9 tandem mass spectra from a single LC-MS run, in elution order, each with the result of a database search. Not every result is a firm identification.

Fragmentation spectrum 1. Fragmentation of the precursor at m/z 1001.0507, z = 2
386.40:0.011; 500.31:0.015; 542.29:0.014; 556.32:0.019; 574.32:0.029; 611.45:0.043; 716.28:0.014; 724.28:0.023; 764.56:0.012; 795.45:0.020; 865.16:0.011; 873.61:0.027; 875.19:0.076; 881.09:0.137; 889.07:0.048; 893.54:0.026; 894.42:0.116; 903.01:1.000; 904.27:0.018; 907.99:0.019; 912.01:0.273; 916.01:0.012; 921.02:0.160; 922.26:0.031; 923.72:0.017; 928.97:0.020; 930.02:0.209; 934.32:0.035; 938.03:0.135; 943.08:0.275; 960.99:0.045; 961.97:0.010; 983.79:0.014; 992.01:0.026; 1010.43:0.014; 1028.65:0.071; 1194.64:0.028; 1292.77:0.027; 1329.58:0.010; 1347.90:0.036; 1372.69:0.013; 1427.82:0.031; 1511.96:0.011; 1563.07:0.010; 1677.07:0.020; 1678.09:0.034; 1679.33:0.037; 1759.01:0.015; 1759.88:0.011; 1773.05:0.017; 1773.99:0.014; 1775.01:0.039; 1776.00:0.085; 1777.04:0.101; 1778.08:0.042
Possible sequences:
- [TMT6plex]-RRS[Phospho]PS[Phospho]PK[TMT6plex]PTK[TMT6plex], 90%
Backbone bonds with an ion: 3 of 9; Species: Homo sapiens; Order not shown by the fragments: R1-S3, P4-S5, P6-K7, P8-K10
Identified fragments: 574.32 y3, 611.45 b3-H3PO4, 875.19 b5-H3PO4, 992.01 p-H2O++, 1028.65 y5, 1194.64 y7-H3PO4, 1292.77 y7, 1329.58 b7-H3PO4, 1427.82 b7

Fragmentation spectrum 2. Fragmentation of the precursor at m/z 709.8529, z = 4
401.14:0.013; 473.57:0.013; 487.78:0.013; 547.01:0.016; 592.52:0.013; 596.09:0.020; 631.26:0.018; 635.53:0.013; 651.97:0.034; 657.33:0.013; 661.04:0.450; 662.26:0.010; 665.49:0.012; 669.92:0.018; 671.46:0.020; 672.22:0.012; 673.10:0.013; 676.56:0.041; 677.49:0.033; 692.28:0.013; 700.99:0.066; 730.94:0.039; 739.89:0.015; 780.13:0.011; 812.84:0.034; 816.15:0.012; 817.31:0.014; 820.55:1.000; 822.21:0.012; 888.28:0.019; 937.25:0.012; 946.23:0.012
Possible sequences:
- [TMT6plex]-NEGSSIEDAQTS[Phospho]QHATLK[TMT6plex]PER, 30%
- [TMT6plex]-NEGSSIEDAQT[Phospho]SQHATLK[TMT6plex]PER, 30%
- [TMT6plex]-NEGSSIEDAQTSQHAT[Phospho]LK[TMT6plex]PER, 25%
The peaks do not settle the modification site.
Species: Homo sapiens
Identified fragments for the leading candidate: -

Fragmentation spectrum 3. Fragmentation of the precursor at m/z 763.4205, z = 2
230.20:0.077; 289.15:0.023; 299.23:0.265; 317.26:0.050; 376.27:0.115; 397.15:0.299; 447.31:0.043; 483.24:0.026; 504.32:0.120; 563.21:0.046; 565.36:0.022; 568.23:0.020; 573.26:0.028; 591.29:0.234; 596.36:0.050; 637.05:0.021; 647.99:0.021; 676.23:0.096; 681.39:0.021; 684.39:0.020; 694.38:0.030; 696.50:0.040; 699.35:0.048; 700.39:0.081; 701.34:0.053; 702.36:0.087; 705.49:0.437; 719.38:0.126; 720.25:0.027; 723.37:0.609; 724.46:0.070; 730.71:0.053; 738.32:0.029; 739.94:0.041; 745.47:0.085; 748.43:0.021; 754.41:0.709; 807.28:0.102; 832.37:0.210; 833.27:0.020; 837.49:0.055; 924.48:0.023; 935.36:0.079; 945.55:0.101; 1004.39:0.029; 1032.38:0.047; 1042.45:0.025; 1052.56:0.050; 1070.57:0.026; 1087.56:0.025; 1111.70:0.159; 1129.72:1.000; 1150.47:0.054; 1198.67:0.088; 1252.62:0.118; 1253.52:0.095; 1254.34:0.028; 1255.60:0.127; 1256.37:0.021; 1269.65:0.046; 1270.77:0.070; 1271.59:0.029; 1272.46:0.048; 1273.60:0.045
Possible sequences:
- [TMT6plex]-S[Phospho]PSLLQSGAK[TMT6plex], 99%
Backbone bonds with an ion: 8 of 9; Species: Homo sapiens; Order not shown by the fragments: P2-S3
Identified fragments: 376.27 y1, 397.15 b1, 447.31 y2, 483.24 b3-H3PO4, 504.32 y3, 563.21 b3-H2O, 565.36 y9++, 573.26 y4-H2O, 591.29 y4, 596.36 b4-H3PO4, 676.23 b4-H2O, 694.38 b4, 702.36 y5-NH3, 719.38 y5, 720.25 y5 13C, 754.41 p-H2O++, 807.28 b5, 832.37 y6, 833.27 y6 13C, 837.49 b6-H3PO4, 924.48 b7-H3PO4, 935.36 b6, 945.55 y7, 1004.39 b7-H2O, 1052.56 b9-H3PO4, 1111.70 y9-H2O, 1129.72 y9, 1150.47 b9

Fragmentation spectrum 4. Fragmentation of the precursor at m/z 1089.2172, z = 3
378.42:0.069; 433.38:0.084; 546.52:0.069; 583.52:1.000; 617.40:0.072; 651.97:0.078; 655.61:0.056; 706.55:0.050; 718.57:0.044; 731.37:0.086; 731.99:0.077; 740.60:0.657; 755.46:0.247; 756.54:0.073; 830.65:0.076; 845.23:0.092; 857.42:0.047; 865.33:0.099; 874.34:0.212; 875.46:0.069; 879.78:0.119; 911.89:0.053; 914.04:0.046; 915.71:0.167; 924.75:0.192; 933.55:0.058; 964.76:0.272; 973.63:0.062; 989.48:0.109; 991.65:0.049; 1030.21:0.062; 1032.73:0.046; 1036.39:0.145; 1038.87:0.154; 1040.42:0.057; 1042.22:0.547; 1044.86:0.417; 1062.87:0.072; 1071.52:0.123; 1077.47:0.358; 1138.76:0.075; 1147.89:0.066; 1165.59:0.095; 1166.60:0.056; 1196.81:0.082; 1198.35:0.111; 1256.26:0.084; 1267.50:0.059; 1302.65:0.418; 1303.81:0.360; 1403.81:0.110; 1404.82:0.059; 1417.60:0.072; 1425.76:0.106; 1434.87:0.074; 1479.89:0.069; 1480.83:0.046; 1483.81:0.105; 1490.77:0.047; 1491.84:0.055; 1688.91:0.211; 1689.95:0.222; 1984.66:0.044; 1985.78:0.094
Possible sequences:
- [TMT6plex]-APK[TMT6plex]PPTDGSTS[Phospho]PTSTPSEDQEALGK[TMT6plex], 85%
- [TMT6plex]-APK[TMT6plex]PPTDGST[Phospho]SPTSTPSEDQEALGK[TMT6plex], 5%
- [TMT6plex]-APK[TMT6plex]PPTDGS[Phospho]TSPTSTPSEDQEALGK[TMT6plex], 5%
The peaks do not settle the modification site.
Backbone bonds with an ion: 12 of 24; Species: Homo sapiens; Order not shown by the fragments: A1-K3, P4-D7, G8-S9, T10-S11, P12-T13, P16-E18, Q20-E21, G24-K25
Identified fragments for the leading candidate: 378.42 b3++, 433.38 y2, 546.52 y3, 583.52 b7++, 617.40 y4, 651.97 y10++, 655.61 b9++, 740.60 b11-H3PO4++, 755.46 b3, 756.54 b3 13C, 845.23 y14++, 857.42 y6-NH3, 874.34 y6, 875.46 y6 13C, 933.55 b15-H3PO4++, 989.48 y7, 1032.73 b6-H2O, 1042.22 y18-H2O++, 1165.59 b7, 1166.60 b7 13C, 1196.81 b19++, 1256.26 y22++, 1302.65 y10, 1303.81 y10 13C, 1403.81 y11, 1404.82 y11 13C, 1425.76 y23-H2O++, 1479.89 b11-H3PO4, 1480.83 b11-H3PO4 13C, 1490.77 y12, 1688.91 y14, 1689.95 y14 13C

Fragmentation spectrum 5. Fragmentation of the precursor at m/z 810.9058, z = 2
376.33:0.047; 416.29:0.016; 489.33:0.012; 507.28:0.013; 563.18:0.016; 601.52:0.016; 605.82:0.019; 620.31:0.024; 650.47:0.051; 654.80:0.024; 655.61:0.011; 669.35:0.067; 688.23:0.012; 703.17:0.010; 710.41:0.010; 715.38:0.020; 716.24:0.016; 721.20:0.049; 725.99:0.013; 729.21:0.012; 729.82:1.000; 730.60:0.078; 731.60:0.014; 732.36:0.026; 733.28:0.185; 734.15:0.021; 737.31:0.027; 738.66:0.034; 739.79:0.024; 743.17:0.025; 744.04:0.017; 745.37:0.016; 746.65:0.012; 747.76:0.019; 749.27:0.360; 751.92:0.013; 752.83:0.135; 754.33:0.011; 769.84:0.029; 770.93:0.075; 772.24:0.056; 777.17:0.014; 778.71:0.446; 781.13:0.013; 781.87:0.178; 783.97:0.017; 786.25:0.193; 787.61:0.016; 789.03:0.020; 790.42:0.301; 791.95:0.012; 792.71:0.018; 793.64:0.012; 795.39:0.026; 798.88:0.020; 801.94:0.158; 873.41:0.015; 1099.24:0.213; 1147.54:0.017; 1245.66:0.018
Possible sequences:
- [TMT6plex]-GEFSAS[Phospho]PM[Oxidation]LK[TMT6plex], 99%
Backbone bonds with an ion: 4 of 9; Species: Homo sapiens; Order not shown by the fragments: G1-S4, P7-L9
Identified fragments: 376.33 y1, 650.47 b4, 715.38 y4-H2O, 721.20 b5, 733.28 y4, 734.15 y4 13C, 790.42 b6-H3PO4, 801.94 p-H2O++, 1147.54 b9-H3PO4

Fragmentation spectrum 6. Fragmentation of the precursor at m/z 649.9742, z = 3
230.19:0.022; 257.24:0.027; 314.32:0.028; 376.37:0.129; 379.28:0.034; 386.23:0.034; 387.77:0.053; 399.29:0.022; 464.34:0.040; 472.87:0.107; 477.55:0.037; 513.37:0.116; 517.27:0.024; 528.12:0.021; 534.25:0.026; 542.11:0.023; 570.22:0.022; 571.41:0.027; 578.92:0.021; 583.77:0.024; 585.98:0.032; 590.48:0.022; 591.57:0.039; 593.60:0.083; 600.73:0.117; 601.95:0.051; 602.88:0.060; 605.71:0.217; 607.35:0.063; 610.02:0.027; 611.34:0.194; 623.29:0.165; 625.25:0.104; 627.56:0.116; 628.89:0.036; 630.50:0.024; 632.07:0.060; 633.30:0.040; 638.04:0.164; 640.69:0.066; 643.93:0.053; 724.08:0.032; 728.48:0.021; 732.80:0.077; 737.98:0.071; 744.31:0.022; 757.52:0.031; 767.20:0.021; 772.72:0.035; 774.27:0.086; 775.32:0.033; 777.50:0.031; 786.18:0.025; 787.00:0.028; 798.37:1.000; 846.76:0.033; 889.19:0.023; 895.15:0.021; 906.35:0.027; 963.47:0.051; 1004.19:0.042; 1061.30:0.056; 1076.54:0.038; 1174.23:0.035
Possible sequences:
- [TMT6plex]-SS[Phospho]MEMEGIFNHK[TMT6plex], 85%
- [TMT6plex]-S[Phospho]SMEMEGIFNHK[TMT6plex], 15%
The peaks do not settle the modification site.
Backbone bonds with an ion: 8 of 11; Species: Homo sapiens; Order not shown by the fragments: S1-S2, M3-E4, M5-E6
Identified fragments for the leading candidate: 376.37 y1, 386.23 b2-H3PO4, 472.87 y6++, 513.37 y2, 517.27 b3-H3PO4, 602.88 y8++, 627.56 y3, 732.80 y10++, 737.98 b11-H3PO4++, 744.31 b4, 774.27 y4, 775.32 y4 13C, 787.00 b11++, 906.35 b6-H3PO4, 963.47 b7-H3PO4, 1061.30 b7, 1076.54 b8-H3PO4

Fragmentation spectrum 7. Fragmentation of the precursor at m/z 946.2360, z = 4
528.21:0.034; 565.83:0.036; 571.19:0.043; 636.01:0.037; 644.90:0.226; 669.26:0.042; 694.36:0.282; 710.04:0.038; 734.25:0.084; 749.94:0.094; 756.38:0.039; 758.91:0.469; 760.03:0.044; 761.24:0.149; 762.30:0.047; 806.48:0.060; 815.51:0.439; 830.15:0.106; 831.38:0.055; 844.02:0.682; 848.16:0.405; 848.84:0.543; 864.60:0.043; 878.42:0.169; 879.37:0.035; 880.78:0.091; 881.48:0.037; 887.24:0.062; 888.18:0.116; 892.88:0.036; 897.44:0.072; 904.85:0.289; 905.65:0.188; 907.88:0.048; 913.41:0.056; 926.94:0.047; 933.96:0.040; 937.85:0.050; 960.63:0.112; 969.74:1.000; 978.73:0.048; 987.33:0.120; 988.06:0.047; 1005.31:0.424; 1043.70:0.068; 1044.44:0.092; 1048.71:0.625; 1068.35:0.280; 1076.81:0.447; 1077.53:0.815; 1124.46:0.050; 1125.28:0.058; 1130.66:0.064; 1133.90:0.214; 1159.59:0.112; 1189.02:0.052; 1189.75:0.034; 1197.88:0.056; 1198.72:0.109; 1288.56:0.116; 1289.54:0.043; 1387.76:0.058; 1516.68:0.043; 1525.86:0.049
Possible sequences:
- [TMT6plex]-VS[Phospho]PPASPTLEVELGSAELPLQGAVGPELPPGGGHGR, 80%
- [TMT6plex]-VSPPAS[Phospho]PTLEVELGSAELPLQGAVGPELPPGGGHGR, 5%
The peaks do not settle the modification site.
Species: Homo sapiens
Identified fragments for the leading candidate: 644.90 b10++, 694.36 b11++, 734.25 y8, 758.91 b12++, 761.24 b5, 762.30 b5 13C, 815.51 b13++, 844.02 b14++, 848.84 y18++, 904.85 y19++, 960.63 y20-H2O++, 969.74 y20++, 987.33 b17++, 1005.31 y21++, 1043.70 b19-H3PO4++, 1044.44 b18++, 1048.71 y22++, 1077.53 y23++, 1130.66 y12, 1133.90 y24++, 1159.59 b9, 1288.56 b10, 1387.76 b11, 1516.68 b12

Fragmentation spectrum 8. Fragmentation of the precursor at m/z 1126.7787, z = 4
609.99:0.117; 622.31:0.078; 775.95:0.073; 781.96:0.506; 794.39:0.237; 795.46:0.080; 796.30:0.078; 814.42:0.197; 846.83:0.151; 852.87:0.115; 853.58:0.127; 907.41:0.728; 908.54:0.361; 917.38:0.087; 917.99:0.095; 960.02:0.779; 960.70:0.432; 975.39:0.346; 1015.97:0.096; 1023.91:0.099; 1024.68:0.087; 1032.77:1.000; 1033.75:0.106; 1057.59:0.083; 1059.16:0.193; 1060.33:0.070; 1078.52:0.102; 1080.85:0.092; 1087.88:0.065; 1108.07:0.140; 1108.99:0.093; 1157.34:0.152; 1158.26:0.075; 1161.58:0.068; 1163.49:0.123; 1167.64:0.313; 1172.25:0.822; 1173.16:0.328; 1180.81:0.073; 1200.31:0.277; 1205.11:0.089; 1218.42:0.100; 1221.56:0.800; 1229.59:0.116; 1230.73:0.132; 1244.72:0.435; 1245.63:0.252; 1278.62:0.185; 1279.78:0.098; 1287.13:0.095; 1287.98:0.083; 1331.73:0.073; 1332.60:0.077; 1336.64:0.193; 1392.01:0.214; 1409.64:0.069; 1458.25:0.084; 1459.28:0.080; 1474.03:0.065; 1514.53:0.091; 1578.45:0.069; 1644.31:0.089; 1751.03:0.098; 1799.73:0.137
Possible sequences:
- [TMT6plex]-LHNSIIPDVLEEDEDDPES[Phospho]EPEGQDIDELYHFVK[TMT6plex], 98%
Backbone bonds with an ion: 13 of 33; Species: Homo sapiens; Order not shown by the fragments: L1-I5, D8-V9, D13-E14, S19-E20, P21-H31, F32-K34
Identified fragments: 609.99 b9++, 622.31 y3, 781.96 y18-H3PO4+++ or y17+++, 794.39 b5, 814.42 y18+++, 852.87 b13++ or y19+++, 907.41 b6, 908.54 b6 13C, 917.38 b14++, 960.02 y14++, 975.39 b15++, 1032.77 b16++, 1059.16 y16-H3PO4++, 1080.85 b17++, 1108.07 y16++, 1163.49 y17-H2O++, 1167.64 y27+++, 1172.25 y18-H3PO4++ or y17++, 1221.56 y18++, 1244.72 b20-H3PO4++, 1278.62 y19++, 1287.13 y20-H3PO4++, 1331.73 b10, 1332.60 b10 13C, 1458.25 y22++, 1474.03 y23-H3PO4++, 1578.45 y24-H2O++, 1751.03 y27++, 1799.73 y28++

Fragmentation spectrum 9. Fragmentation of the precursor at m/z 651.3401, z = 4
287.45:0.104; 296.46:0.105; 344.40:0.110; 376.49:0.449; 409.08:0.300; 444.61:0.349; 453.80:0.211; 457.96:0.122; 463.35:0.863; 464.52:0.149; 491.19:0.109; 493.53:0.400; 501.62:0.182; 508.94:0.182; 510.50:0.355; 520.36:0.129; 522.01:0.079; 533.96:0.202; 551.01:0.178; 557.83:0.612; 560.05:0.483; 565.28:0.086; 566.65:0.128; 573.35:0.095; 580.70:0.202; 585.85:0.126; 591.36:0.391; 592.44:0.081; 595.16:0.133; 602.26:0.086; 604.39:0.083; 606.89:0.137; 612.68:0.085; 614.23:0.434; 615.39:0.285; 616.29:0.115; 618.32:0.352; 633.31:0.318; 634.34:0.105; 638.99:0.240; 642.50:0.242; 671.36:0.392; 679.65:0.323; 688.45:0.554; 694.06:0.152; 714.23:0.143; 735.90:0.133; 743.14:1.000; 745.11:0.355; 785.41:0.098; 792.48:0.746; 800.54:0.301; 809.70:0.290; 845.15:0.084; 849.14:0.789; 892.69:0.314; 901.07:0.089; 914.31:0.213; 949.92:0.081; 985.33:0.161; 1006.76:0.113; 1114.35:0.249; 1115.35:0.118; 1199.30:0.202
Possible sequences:
- [TMT6plex]-VFQT[Phospho]EAELQEVISDLQSK[TMT6plex], 99%
Backbone bonds with an ion: 14 of 17; Species: Homo sapiens; Order not shown by the fragments: V1-Q3, Q9-E10
Identified fragments: 296.46 y3++, 376.49 y1, 453.80 y6++, 463.35 y2, 464.52 y2 13C, 510.50 y7++, 560.05 y8++, 573.35 y3-H2O, 591.36 y3, 592.44 y3 13C, 604.39 b3, 688.45 y10++, 694.06 b10-H3PO4++, 743.14 b10++, 745.11 y11++, 785.41 b4, 792.48 b11++, 809.70 y12++, 845.15 y13++, 849.14 b12++, 892.69 b13++, 914.31 b5, 949.92 b14++, 985.33 b6, 1006.76 b15++, 1114.35 b17++ or b7

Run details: Taxonomy: Homo sapiens. Experimental condition: strain: HEK293T; material: cells; extract: phosphopeptide enrichment (Fe-NTA); fraction: 6. Digestion was done with trypsin. Instrument: Orbitrap Fusion Lumos (fragmentation by CID). Low-resolution MS/MS; allow 0.5 m/z on fragment masses.